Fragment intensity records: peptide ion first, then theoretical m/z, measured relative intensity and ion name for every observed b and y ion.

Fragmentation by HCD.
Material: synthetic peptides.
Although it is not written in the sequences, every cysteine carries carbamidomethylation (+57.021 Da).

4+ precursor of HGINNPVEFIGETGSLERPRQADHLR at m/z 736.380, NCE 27
(175.119,27) (y1)
(195.088,25) (b2)
(308.172,6) (b3)
(317.159,6) (b6 2+)
(366.693,9) (b7 2+)
(383.551,13) (y9 3+)
(425.262,35) (y3)
(431.214,8) (b8 2+)
(536.258,33) (b5)
(545.961,12) (y14 3+)
(694.699,8) (y18 3+)
(732.379,100) (b7)
(767.914,7) (y13 2+)
(803.087,24) (y21 3+)
(840.086,16) (b23 3+)
(841.102,6) (y22 3+)
(861.421,22) (b8)
(879.116,35) (y23 3+)
(882.959,9) (y15 2+)
(911.469,37) (y16 2+)
(916.811,20) (y24 3+)
(923.467,10) (b25 3+)
(935.818,52) (y25 3+)
(1008.490,9) (b9)
(1106.067,16) (y19 2+)

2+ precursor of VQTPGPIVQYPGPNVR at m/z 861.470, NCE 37
(175.119,20) (y1)
(228.134,45) (b2)
(329.182,10) (b3)
(542.305,8) (y5)
(639.357,100) (y6)
(697.383,6) (y13 2+)
(802.421,42) (y7)
(930.479,54) (y8)
(1029.548,49) (y9)
(1142.632,11) (y10)
(1239.684,18) (y11)
(1296.706,29) (y12)
(1393.759,49) (y13)
(1494.806,6) (y14)

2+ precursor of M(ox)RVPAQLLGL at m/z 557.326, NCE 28
(132.102,7) (y1)
(189.123,20) (y2)
(286.155,2) (b5 2+)
(302.207,15) (y3)
(304.144,2) (b2)
(350.184,57) (b6 2+)
(403.212,8) (b3)
(406.726,93) (b7 2+)
(415.292,3) (y4)
(463.268,11) (b8 2+)
(491.779,10) (b9 2+)
(500.265,1) (b4)
(543.350,1) (y5)
(571.302,10) (b5)
(614.387,1) (y6)
(699.361,85) (b6)
(711.440,3) (y7)
(810.508,1) (y8)
(812.445,100) (b7)
(925.529,17) (b8)
(982.550,10) (b9)

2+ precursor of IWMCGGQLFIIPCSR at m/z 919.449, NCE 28
(175.119,4) (y1)
(300.171,19) (b2)
(519.234,100) (y4)
(632.318,24) (y5)
(745.403,11) (y6)
(833.343,4) (b7)
(892.471,20) (y7)
(946.427,4) (b8)
(1005.555,18) (y8)
(1133.614,5) (y9)
(1190.635,6) (y10)
(1206.580,6) (b10)
(1247.656,10) (y11)
(1407.687,10) (y12)

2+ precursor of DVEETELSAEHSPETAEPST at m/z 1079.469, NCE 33
(120.066,2) (y1)
(207.098,23) (y2)
(215.103,11) (b2)
(304.150,100) (y3)
(344.145,7) (b3)
(433.193,4) (y4)
(473.188,4) (b4)
(528.236,7) (y10 2+)
(574.235,4) (b5)
(605.278,1) (y6)
(703.278,5) (b6)
(734.320,5) (y7)
(816.362,3) (b7)
(831.373,4) (y8)
(903.394,2) (b8)
(1055.464,2) (y10)
(1103.474,2) (b10)
(1240.533,7) (b11)
(1255.544,2) (y12)
(1327.565,9) (b12)
(1342.576,2) (y13)

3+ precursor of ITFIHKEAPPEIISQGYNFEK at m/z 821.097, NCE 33
(147.113,22) (y1)
(215.139,33) (b2)
(276.155,13) (y2)
(362.207,18) (b3)
(423.224,26) (y3)
(475.292,4) (b4)
(519.293,11) (b9 2+)
(537.267,34) (y4)
(567.819,10) (b10 2+)
(612.350,20) (b5)
(632.340,51) (b11 2+)
(688.882,25) (b12 2+)
(700.330,17) (y5)
(740.445,8) (b6)
(757.352,65) (y6)
(761.383,20) (y13 2+)
(869.488,10) (b7)
(885.410,19) (y7)
(940.525,46) (b8)
(972.442,100) (y8)
(1037.578,6) (b9)
(1050.542,5) (y18 2+)
(1085.526,41) (y9)
(1198.610,13) (y10)
(1263.673,14) (b11)
(1327.653,6) (y11)
(1376.757,9) (b12)
(1424.706,11) (y12)
(1521.758,5) (y13)